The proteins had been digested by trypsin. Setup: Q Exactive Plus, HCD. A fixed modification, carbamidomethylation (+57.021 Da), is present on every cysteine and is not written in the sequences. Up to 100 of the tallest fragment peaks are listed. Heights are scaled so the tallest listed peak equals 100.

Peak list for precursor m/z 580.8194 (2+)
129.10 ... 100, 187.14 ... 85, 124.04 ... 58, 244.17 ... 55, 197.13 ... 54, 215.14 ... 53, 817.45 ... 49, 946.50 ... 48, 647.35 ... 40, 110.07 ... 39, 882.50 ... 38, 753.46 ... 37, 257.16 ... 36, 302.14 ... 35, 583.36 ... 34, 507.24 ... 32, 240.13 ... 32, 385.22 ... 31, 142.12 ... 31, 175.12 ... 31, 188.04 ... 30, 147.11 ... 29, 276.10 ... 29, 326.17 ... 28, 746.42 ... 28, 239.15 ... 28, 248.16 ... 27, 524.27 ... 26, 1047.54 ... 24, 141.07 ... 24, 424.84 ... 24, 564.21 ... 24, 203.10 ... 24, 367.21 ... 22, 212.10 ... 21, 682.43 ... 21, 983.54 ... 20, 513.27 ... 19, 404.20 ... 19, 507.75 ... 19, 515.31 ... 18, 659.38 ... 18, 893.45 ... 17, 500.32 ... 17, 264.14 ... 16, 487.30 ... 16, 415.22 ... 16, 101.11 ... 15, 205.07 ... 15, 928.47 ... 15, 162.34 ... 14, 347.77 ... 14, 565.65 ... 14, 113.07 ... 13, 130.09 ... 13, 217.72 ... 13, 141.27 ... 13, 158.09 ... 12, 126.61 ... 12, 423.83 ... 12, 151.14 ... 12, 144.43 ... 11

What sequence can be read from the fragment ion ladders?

Neutral precursor mass: 1159.624 Da, from m/z 580.8194 at charge 2+.

y-ion ladder, read starting at the C-terminus, from H2O plus a proton (19.018):
y1 147.11: +128.09 = K
y2 244.17: +97.06 = P
y4 500.32: +256.15 = possibly K + Q
y5 647.35: +147.03 = M(+15.99)
y6 746.42: +99.07 = V
y7 817.45: +71.03 = A
y8 946.50: +129.05 = E
y9 1047.54: +101.04 = T
Subtracting the last y ion from MH+: 113.09 = L/I

b ions: N-terminus first, starting mass one proton (1.007):
b2 215.14: +214.13 = possibly L/I + T
b4 415.22: +200.08 = possibly A + E

That gives LTEAVM(ox)<256.15>PK; these steps do not settle the rest. Mass does not tell L from I, so L stands for either.

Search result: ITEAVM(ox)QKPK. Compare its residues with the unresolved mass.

QK accounts for the 256.15 gap (calc. 256.154).
Calculated mass 1159.627 Da; observed 1159.624 Da.

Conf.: 0.90
Interpreted peaks:
  147.11 y1
  244.17 y2
  500.32 y4
  647.35 y5
  746.42 y6
  817.45 y7
  946.50 y8
  1047.54 y9
  524.27 y9^2+
  215.14 b2
  415.22 b4
  129.10 y1-H2O
  130.09 y1-NH3
  583.36 y5-CH4SO
  682.43 y6-CH4SO
  753.46 y7-CH4SO
  882.50 y8-CH4SO
  197.13 b2-H2O
  326.17 b3-H2O
  187.14 a2
  302.14 int TEA
  404.20 int M(ox)QK
  101.11 imm K